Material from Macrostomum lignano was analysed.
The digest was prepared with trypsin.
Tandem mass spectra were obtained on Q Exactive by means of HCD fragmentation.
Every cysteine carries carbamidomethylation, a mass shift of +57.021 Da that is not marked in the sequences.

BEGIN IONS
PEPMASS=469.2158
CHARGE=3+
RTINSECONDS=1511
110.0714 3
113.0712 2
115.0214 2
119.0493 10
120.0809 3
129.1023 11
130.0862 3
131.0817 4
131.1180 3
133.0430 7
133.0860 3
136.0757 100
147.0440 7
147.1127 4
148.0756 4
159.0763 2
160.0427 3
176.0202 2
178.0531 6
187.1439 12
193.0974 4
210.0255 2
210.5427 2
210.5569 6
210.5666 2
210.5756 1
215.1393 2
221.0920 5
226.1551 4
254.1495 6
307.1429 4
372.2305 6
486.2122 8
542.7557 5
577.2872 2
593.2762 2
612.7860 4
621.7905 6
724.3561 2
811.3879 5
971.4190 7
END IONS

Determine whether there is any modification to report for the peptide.
No, there is none to report.

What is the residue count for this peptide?
Number of residues: 11.

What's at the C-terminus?
The residue is lysine (K).

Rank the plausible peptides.
YGTLCSFRNCK
Confidence: 99%

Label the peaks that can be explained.
mz,ion
120.0809,immonium F
129.1023,y1-H2O
130.0862,y1-NH3
131.0817,int. GT-CO
133.0430,immonium C(cam)
136.0757,immonium Y
147.1127,y1
159.0763,int. GT
187.1439,int. TL-CO
193.0974,a2
215.1393,int. TL
221.0920,b2
307.1429,y2
486.2122,y7++
542.7557,y8++
577.2872,y4
593.2762,y9++
612.7860,y10-H2O++
621.7905,y10++
724.3561,y5
811.3879,y6
971.4190,y7

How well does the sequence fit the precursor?
We calculate m/z 469.2166, so the error is -1.6 ppm.

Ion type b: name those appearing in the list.
b2.